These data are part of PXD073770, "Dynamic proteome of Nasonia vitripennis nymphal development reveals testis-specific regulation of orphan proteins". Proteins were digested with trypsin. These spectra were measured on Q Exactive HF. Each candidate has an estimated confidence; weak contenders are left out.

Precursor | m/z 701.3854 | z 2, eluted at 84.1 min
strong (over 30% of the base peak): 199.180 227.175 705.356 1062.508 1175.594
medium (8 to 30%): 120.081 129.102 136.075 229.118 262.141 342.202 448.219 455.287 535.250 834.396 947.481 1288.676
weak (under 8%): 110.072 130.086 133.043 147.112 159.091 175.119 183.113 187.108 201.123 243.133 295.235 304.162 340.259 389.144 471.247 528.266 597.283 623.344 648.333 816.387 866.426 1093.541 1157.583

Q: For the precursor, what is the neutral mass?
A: Evaluating 2 × (m/z − 1.00728) gives 1400.756 Da.

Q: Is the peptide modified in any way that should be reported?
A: No, nothing to report.

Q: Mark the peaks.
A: {"129.102": "y1-H2O", "130.086": "y1-NH3", "147.112": "y1", "159.091": "W immonium", "183.113": "int. LS-H2O", "199.180": "a2", "201.123": "int. LS", "227.175": "b2", "229.118": "int. ID", "243.133": "int. IE", "262.141": "y2", "340.259": "b3", "342.202": "int. LID", "389.144": "int. SWD", "448.219": "y3", "455.287": "b4", "471.247": "int. IDIE", "535.250": "y4", "648.333": "y5", "705.356": "y6", "816.387": "y7-H2O", "834.396": "y7", "947.481": "y8", "1062.508": "y9", "1157.583": "y10-H2O", "1175.594": "y10", "1288.676": "y11"}

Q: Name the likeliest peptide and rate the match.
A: ILIDIEGLSWDK [very high]

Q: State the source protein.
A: Alpha-1,4 glucan phosphorylase (100117812, A0A7M7H8P1), residues 353 to 364.

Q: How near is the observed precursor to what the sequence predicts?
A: Expected m/z 701.3848; deviation +0.8 ppm.

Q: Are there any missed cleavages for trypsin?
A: Missed sites: 0.

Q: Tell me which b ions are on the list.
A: b2, b3 and b4.